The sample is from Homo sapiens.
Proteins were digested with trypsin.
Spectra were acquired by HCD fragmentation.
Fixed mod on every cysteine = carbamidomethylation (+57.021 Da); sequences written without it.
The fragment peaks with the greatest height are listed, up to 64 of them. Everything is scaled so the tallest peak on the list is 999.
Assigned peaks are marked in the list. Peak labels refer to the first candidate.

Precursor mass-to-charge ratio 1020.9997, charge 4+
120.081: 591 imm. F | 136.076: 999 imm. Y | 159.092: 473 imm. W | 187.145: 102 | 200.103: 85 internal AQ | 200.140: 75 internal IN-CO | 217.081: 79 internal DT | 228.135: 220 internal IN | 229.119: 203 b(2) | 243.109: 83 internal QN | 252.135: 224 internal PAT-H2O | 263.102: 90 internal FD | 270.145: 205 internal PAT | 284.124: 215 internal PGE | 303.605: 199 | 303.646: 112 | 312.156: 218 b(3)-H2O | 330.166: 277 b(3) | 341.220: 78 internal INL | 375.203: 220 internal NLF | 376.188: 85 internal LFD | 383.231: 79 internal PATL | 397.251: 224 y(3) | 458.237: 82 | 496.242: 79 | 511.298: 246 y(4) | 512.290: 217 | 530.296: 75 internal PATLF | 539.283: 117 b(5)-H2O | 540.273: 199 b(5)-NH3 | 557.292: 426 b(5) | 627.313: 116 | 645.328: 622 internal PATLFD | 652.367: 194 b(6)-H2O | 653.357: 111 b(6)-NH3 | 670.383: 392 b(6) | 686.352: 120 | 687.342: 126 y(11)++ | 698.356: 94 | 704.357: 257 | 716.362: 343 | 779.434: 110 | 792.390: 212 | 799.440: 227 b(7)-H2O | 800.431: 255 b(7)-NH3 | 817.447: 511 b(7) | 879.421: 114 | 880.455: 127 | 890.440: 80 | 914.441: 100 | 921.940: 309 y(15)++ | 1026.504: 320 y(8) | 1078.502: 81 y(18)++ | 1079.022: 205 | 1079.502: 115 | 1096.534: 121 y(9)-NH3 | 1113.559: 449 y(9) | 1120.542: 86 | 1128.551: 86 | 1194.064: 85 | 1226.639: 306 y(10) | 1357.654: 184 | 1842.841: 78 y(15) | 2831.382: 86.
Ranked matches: {"IDTINLFPATLFDAYMVAQNPGEWM(ox)LSCQNLNHLK": "good"}
Elemental formula: C183H278N46O54S3; Intensity explained: 75%; Bonds covered: 13 of 34; Precursor neutral mass: 4079.970 Da